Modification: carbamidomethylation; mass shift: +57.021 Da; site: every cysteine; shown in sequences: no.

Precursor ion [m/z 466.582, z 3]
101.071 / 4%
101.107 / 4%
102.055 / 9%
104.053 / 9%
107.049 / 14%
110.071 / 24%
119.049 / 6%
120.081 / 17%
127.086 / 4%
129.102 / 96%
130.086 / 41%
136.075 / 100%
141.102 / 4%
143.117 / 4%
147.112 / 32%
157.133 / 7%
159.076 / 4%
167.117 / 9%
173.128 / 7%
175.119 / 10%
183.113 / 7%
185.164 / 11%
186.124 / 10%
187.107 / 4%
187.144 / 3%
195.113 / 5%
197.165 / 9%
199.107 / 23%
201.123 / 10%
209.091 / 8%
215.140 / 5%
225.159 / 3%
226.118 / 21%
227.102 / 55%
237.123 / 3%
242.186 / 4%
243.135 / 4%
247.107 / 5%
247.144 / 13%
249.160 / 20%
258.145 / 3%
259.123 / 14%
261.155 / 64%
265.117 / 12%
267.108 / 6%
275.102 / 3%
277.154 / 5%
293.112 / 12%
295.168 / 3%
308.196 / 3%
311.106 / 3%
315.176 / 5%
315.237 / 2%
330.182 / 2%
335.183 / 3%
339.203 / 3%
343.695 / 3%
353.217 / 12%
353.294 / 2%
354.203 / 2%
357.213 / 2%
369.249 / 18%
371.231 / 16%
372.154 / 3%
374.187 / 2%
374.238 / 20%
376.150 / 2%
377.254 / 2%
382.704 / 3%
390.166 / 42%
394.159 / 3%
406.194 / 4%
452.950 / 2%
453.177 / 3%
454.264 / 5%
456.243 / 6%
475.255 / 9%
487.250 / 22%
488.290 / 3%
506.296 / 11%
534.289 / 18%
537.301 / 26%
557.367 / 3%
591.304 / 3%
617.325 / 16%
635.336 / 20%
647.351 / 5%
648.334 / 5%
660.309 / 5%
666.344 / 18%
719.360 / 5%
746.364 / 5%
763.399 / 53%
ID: KLEYTPEYINK
Probability: 0.99
Molecular formula: C65H100N14O20 | Backbone bonds with an ion: 9 of 10 | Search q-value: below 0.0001 | Source protein: HD domain-containing protein (HMPREF9195_01765, A0AA87NPN7) | Location: 280-290 | Order taken from the database: K1-L2
Interpreted peaks:
| m/z | ion |
|---|---|
| 101.107 | a1 |
| 102.055 | imm(E) |
| 129.102 | y1-H2O |
| 130.086 | y1-NH3 |
| 136.075 | imm(Y) |
| 147.112 | y1 |
| 199.107 | int TP |
| 209.091 | int PE-H2O |
| 215.140 | int LE-CO |
| 225.159 | b2-NH3 |
| 227.102 | int PE |
| 237.123 | int YT-CO |
| 242.186 | b2 |
| 243.135 | int LE |
| 247.107 | int YT-H2O |
| 249.160 | int YI-CO |
| 261.155 | y2 |
| 265.117 | int YT |
| 275.102 | int EY-H2O |
| 277.154 | int YI |
| 293.112 | int EY |
| 353.217 | b3-H2O |
| 354.203 | b3-NH3 |
| 357.213 | y3-NH3 |
| 371.231 | b3 |
| 372.154 | int PEY-H2O |
| 374.238 | y3 |
| 376.150 | int EYT-H2O |
| 390.166 | int PEY |
| 394.159 | int EYT |
| 406.194 | int LEY |
| 506.296 | a4 |
| 534.289 | b4 |
| 537.301 | y4 |
| 617.325 | b5-H2O |
| 635.336 | b5 |
| 648.334 | y5-H2O |
| 666.344 | y5 |
| 746.364 | y6-NH3 |
| 763.399 | y6 |

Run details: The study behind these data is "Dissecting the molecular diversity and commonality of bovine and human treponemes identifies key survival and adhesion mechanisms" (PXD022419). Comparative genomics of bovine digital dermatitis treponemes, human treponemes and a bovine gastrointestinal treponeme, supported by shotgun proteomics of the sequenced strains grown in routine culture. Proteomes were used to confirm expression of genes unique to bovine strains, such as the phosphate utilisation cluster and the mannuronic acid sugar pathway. Sample details: material: cell pellet. Proteolysis: trypsin. The instrument in this experiment was Q Exactive.